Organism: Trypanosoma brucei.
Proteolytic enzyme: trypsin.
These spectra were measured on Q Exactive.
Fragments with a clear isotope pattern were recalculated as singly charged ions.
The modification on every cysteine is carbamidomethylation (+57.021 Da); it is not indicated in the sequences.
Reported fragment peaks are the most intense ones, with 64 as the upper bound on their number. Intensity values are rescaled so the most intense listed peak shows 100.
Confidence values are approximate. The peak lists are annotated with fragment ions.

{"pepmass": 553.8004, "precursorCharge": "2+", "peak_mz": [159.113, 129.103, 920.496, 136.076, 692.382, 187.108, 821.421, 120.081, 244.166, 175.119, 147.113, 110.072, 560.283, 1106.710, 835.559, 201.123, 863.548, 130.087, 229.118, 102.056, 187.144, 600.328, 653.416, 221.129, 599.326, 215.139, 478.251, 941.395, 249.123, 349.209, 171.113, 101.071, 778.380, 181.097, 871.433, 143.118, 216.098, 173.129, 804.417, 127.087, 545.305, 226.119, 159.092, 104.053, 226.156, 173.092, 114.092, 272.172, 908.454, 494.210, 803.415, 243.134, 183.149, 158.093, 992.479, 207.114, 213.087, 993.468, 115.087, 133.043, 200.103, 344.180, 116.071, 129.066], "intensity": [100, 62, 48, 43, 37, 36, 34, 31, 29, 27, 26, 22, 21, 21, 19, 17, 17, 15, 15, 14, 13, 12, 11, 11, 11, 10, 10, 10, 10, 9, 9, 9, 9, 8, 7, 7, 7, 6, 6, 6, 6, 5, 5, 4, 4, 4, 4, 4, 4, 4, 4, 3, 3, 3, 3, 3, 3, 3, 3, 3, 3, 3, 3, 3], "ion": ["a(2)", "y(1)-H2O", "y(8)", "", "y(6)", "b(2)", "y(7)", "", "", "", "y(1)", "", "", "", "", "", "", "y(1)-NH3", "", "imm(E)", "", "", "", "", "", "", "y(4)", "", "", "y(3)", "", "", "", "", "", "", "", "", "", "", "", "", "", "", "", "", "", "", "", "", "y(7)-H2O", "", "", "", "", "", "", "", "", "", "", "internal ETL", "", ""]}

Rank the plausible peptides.
SVVETLETTK (almost certain, 99%)

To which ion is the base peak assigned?
What appears at m/z 159.113 is a(2), namely the first 2 residues (SV), charge 1+, minus CO.